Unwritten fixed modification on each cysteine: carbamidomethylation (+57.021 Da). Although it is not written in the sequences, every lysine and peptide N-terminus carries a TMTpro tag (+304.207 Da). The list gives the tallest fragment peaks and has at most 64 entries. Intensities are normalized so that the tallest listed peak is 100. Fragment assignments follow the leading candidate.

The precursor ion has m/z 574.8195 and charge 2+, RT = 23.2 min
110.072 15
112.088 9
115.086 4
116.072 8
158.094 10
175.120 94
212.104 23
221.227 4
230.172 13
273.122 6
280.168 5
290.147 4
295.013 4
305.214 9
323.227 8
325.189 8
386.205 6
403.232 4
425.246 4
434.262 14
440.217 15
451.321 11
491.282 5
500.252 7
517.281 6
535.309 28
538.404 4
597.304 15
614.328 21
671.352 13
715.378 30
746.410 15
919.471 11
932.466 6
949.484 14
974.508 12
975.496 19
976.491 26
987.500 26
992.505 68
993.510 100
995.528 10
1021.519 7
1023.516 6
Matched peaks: 112.088 -> imm(R-NH3), 158.094 -> y1-NH3, 175.120 -> y1, 273.122 -> y2-NH3, 290.147 -> y2, 305.214 -> tag ion, 325.189 -> PNL internal, 386.205 -> y3-NH3, 403.232 -> y3, 434.262 -> b1, 440.217 -> PNLD internal, 500.252 -> y4-NH3, 517.281 -> y4, 535.309 -> b2, 597.304 -> y5-NH3, 614.328 -> y5, 715.378 -> y6, 746.410 -> b4, 974.508 -> b6
Putative peptide: ETPNLDR - 0.99
PTMs: only the fixed ones
Error: +7.5 ppm
Intensity explained: 43%
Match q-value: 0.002
Source protein: N-acetylgalactosamine-6-sulfatase (Galns, Q571E4)
Stretches of unproven order: none

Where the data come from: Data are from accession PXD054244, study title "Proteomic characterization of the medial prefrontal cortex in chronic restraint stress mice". The analysed material came from Mus musculus. Experimental condition: material: medial prefrontal cortex. The protein sample was treated with trypsin for digestion. Instrument of acquisition: Orbitrap Fusion Lumos.